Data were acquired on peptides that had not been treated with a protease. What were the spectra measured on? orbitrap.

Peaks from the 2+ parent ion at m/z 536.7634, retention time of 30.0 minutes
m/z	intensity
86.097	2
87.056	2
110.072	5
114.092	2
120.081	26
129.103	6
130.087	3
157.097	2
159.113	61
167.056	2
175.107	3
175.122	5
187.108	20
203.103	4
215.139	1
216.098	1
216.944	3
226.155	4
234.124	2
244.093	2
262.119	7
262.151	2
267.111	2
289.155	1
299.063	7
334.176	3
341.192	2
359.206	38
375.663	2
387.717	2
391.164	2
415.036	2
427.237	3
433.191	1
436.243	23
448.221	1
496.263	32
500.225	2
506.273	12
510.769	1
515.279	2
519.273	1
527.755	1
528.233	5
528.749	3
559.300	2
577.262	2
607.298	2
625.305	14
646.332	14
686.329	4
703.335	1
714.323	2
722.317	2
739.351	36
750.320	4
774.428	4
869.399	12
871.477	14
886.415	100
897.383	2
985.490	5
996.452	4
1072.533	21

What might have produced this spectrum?
  SVFNEHPSR [0.99]

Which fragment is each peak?
175.122 (y1), 262.151 (y2), 359.206 (y3), 496.263 (y4), 625.305 (y5), 739.351 (y6), 886.415 (y7), 985.490 (y8), 187.108 (b2), 334.176 (b3), 448.221 (b4), 577.262 (b5), 714.323 (b6), 341.192 (y3-H2O), 607.298 (y5-H2O), 722.317 (y6-NH3), 869.399 (y7-NH3), 159.113 (a2), 686.329 (a6), 527.755 (p-H2O 2+), 216.098 (int. NE-CO), 234.124 (int. FN-CO), 244.093 (int. NE), 262.119 (int. FN), 267.111 (int. EH), 391.164 (int. FNE), 87.056 (imm. N), 110.072 (imm. H), 120.081 (imm. F)

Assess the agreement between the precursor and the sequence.
Calculation gives m/z 536.7622, hence an error of +2.3 ppm.

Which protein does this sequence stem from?
LIX1-like protein (LIX1L, Q8IVB5), residues 172 to 180.

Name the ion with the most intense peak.
m/z 886.415 is y7: the last 7 residues (FNEHPSR), charge 1+.

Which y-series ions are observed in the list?
y1, y2, y3, y4, y5, y6, y7 and y8.